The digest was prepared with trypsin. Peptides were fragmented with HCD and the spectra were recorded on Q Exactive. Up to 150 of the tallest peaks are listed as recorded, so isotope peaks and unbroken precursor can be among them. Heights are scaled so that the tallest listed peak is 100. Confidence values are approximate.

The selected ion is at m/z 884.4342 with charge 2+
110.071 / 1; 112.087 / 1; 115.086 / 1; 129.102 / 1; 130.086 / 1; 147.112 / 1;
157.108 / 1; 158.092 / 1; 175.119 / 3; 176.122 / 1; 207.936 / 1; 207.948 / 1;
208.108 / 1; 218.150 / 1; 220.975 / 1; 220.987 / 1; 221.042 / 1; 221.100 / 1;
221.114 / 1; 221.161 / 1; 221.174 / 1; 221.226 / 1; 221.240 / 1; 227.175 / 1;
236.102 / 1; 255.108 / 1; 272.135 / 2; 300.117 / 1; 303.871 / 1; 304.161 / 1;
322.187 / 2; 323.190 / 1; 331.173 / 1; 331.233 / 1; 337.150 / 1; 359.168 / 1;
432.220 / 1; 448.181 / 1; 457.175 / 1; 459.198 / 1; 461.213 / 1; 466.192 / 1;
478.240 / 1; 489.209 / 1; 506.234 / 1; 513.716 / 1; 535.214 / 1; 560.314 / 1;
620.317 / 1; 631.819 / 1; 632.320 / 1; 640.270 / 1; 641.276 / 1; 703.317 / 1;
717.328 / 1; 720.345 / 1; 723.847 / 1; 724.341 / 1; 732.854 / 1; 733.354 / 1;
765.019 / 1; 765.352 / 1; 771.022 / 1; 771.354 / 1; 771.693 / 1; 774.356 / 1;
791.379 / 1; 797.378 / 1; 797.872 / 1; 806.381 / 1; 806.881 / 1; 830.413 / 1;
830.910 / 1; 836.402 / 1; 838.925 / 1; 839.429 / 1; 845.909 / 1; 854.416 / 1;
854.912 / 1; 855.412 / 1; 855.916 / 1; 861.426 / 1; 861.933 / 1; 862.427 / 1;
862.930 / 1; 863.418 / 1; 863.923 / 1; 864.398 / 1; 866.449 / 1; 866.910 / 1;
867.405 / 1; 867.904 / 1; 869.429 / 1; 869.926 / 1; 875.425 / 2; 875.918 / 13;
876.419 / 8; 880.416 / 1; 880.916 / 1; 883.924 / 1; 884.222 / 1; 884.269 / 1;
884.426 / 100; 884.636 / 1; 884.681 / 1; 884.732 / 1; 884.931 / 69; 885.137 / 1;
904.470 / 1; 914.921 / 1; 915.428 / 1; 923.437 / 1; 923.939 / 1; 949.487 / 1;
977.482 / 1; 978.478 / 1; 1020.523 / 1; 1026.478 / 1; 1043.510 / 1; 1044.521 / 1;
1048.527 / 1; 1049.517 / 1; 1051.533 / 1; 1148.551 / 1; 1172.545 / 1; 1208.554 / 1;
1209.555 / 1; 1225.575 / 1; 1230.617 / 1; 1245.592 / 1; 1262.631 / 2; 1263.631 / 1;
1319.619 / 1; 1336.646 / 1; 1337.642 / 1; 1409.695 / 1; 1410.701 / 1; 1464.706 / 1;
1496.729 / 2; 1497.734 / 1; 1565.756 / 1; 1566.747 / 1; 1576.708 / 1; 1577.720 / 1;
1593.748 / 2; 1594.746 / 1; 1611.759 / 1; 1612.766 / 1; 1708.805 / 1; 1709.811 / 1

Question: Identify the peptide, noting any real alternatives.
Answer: RDSFPNFLAC[+57.0215]KQER
Probability correct: 99%
Next best: nothing close

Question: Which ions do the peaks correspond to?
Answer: 112.087 is R-17 immonium, 157.108 is y1-18, 158.092 is y1-17, 175.119 is y1, 176.122 is y1 isotope, 255.108 is b2-17, 272.135 is b2, 304.161 is y2, 331.173 is a3, 359.168 is b3, 432.220 is y3, 478.240 is a4, 489.209 is b4-17, 506.234 is b4, 560.314 is y4, 631.819 is y10^2+, 632.320 is y10^2+ isotope, 703.317 is y5-17, 717.328 is b6, 720.345 is y5, 723.847 is b12-18^2+, 732.854 is b12^2+, 733.354 is b12^2+ isotope, 774.356 is y6-17, 791.379 is y6, 797.378 is b13^2+, 806.381 is y13^2+, 806.881 is y13^2+ isotope, 836.402 is a7, 864.398 is b7, 875.425 is parent-18^2+, 875.918 is parent-17^2+, 876.419 is parent-17^2+ isotope, 884.426 is parent^2+, 904.470 is y7, 949.487 is a8, 977.482 is b8, 978.478 is b8 isotope, 1020.523 is a9, 1048.527 is b9, 1051.533 is y8, 1148.551 is y9-17, 1208.554 is b10, 1209.555 is b10 isotope, 1245.592 is y10-17, 1262.631 is y10, 1263.631 is y10 isotope, 1319.619 is b11-17, 1336.646 is b11, 1337.642 is b11 isotope, 1409.695 is y11, 1410.701 is y11 isotope, 1464.706 is b12, 1496.729 is y12, 1497.734 is y12 isotope, 1565.756 is a13, 1566.747 is a13 isotope, 1576.708 is b13-17, 1577.720 is b13-17 isotope, 1593.748 is b13, 1594.746 is b13 isotope, 1611.759 is y13, 1612.766 is y13 isotope

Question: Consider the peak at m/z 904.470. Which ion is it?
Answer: m/z 904.470 represents y7, namely the last 7 residues (LACKQER), charge 1+.

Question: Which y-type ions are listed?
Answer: y1, y2, y3, y4, y5, y6, y7, y8, y10, y11, y12 and y13.

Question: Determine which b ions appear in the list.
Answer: b2, b3, b4, b6, b7, b8, b9, b10, b11, b12 and b13.

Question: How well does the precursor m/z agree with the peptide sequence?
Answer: The computed m/z is 884.4334; the error is therefore +0.9 ppm.